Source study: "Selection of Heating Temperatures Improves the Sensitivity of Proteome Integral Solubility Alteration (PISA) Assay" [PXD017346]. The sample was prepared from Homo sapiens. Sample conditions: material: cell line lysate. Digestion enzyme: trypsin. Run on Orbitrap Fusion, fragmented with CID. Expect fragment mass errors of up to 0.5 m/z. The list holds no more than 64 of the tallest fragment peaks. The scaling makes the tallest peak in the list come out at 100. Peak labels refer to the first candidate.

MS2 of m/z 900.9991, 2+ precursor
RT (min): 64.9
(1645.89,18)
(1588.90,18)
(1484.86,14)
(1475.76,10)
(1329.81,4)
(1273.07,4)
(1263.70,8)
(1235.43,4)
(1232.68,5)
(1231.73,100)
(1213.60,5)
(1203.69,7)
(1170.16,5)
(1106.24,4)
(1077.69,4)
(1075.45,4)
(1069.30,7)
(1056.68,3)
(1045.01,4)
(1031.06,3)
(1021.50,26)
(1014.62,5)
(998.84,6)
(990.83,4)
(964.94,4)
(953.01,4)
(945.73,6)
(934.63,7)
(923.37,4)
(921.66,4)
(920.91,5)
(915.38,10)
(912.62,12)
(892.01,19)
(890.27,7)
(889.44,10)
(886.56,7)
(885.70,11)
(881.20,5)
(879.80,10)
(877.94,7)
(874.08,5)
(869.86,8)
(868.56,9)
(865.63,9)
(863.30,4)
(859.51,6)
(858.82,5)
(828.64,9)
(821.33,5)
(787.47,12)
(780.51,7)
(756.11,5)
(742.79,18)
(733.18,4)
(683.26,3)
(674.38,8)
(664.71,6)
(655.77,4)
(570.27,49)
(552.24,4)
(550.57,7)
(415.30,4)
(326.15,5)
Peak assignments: y3 = 326.15; y5 = 570.27; y6 = 683.26; y7 = 780.51; y9 = 1014.62; y13 = 1484.86; y13(2+) = 742.79; b4 = 674.38; b5 = 787.47; b6 = 934.63; b7 = 1021.50; b9 = 1231.73; b11 = 1475.76; b12 = 1588.90; b13 = 1645.89; y5-H2O = 552.24; b9-H2O = 1213.60; a9 = 1203.69; parent-H2O(2+) = 892.01; b9 13C = 1232.68
Proposed sequence: (+229.16)-SPPYIFSPIPFLGH
Chance of being right: 99%
Modified residues: a TMT 6/10/11-plex tag on the N-terminus
Elemental formula: C87[13C]4H130N17[15N]O20
Monoisotopic mass: 1799.9813 Da
Mass error: +1.3 ppm
Bond coverage: 10 of 13
Protein match: Lanosterol 14-alpha demethylase (CYP51A1, Q16850)
Residues: 66-79
Organism: Homo sapiens
Observed mass: 1799.984 Da
Stretches of unproven order: P2-Y4, P10-F11